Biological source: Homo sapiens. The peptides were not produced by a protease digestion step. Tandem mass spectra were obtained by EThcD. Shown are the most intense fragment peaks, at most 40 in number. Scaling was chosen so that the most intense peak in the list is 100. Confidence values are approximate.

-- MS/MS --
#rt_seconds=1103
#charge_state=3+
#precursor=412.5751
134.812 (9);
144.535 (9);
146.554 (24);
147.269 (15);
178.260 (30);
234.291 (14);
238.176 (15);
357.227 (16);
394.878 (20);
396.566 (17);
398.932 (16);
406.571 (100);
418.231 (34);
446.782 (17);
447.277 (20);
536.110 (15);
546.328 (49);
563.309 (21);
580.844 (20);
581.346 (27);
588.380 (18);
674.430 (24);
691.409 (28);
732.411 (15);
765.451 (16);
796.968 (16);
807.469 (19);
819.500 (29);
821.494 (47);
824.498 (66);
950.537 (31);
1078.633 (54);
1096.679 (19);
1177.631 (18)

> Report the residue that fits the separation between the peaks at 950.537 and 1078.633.
The spacing of 128.096 matches lysine (K), whose residue mass is 128.095.

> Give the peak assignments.
563.31: z4, 691.41: z5, 819.50: z6, 418.23: c4, 546.33: c5, 674.43: c6, 821.49: c7, 950.54: c8, 1078.63: c9, 406.57: p-H2O^3+

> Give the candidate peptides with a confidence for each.
ETIGKKFEKR (0.99)

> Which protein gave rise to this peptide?
X-ray repair cross-complementing protein 5 (XRCC5, P13010), residues 121 to 130.

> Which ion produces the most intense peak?
The identity of the m/z 406.571 peak is p-H2O^3+: the whole peptide after loss of water.

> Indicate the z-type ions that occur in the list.
z4, z5 and z6.

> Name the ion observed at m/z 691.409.
Peak at m/z 691.409, assigned z5: the last 5 residues (KFEKR), charge 1+.